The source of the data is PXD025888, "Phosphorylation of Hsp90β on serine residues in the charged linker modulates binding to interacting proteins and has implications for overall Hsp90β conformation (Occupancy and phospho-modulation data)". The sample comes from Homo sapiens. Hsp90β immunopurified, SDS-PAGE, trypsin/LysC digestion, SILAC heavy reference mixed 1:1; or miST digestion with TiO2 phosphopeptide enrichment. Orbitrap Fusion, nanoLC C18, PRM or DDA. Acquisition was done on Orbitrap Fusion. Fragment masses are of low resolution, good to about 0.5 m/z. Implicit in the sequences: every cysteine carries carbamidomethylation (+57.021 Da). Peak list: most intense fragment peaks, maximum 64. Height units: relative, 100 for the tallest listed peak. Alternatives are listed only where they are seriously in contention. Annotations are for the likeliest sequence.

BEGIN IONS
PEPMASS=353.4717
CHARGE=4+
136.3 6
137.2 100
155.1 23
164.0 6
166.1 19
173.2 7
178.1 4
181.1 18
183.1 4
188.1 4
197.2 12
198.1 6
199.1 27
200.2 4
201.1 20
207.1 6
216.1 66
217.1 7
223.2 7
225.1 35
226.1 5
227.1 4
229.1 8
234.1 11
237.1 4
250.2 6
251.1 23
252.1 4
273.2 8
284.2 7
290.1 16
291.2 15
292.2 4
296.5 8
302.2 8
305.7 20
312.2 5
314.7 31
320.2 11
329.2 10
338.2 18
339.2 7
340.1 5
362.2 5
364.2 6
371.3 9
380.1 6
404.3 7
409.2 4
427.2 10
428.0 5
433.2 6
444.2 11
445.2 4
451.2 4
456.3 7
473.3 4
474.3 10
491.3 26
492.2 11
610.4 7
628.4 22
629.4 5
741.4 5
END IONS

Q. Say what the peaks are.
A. y1-H2O = 137.2, y1 = 155.1, a2 = 188.1, b2-NH3 = 199.1, b2 = 216.1, y2-H2O = 273.2, y2 = 291.2, y5(2+) = 314.7, b3 = 329.2, y6(2+) = 371.3, y3 = 404.3, b4-NH3 = 427.2, b4 = 444.2, b4 iso1 = 445.2, y4-H2O = 473.3, y4-NH3 = 474.3, y4 = 491.3, y4 iso1 = 492.2, y5-H2O = 610.4, y5 = 628.4, y5 iso1 = 629.4, y6 = 741.4

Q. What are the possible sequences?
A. SQLDIIIHSLK[Label:13C(6)15N(2)]K[Label:13C(6)15N(2)]
Confidence: near certain

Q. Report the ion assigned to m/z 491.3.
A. The signal at m/z 491.3 is annotated y4: the last 4 residues (SLKK), charge 1+.